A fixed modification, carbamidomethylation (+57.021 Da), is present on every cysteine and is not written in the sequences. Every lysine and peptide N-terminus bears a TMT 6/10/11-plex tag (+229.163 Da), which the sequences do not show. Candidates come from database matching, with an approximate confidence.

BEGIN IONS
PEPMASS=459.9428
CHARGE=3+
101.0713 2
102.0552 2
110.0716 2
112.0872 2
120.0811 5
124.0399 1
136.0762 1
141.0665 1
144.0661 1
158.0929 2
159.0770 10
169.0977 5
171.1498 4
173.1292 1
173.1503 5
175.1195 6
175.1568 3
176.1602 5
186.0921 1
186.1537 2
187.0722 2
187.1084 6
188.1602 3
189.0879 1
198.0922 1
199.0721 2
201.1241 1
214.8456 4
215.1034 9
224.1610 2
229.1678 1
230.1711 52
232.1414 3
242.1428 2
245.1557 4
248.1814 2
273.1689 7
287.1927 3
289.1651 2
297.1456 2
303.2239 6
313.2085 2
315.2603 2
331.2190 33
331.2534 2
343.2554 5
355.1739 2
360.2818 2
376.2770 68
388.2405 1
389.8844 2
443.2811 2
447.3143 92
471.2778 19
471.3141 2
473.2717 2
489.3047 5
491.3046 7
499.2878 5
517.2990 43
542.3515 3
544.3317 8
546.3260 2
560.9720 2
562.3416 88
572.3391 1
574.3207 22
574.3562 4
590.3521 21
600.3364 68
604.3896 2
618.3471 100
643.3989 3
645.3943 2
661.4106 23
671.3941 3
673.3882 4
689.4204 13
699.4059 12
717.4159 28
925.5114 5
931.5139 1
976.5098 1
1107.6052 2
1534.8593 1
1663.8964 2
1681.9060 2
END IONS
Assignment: TWTVVDAK (near certain)
Modifications: only the fixed ones
Elemental formula: C58[13C]8H106N12[15N]2O17
Species: Homo sapiens
Order not fixed by the main ion series: none
Ion assignments: 376.28 = y1; 447.31 = y2; 224.16 = y2²⁺; 562.34 = y3; 661.41 = y4; 331.22 = b1; 517.30 = b2; 618.35 = b3; 717.42 = b4; 931.51 = b6; 544.33 = y3-H2O; 643.40 = y4-H2O; 499.29 = b2-H2O; 600.34 = b3-H2O; 699.41 = b4-H2O; 303.22 = a1; 489.30 = a2; 590.35 = a3; 689.42 = a4; 159.08 = int(DA-CO); 173.13 = int(TV-CO); 187.07 = int(DA); 187.11 = int(VD-CO); 201.12 = int(TV); 215.10 = int(VD); 230.17 = intact tag

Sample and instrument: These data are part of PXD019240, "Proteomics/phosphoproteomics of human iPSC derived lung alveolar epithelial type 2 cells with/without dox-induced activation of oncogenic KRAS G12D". Organism: Homo sapiens. Experimental condition: strain: iPSC line with NKX2-1 GFP and SFTPC tdTomato reporters; material: iPSC-derived alveolar epithelial type 2 cells; genotype: doxycycline-inducible KRAS G12D in AAVS1; extract: whole proteome; tmt mix: doxycycline vs vehicle. The peptides result from digestion with trypsin. Recorded on Q Exactive HF-X. Multiply charged fragments may be listed at their singly charged m/z, since the data were charge-deconvoluted.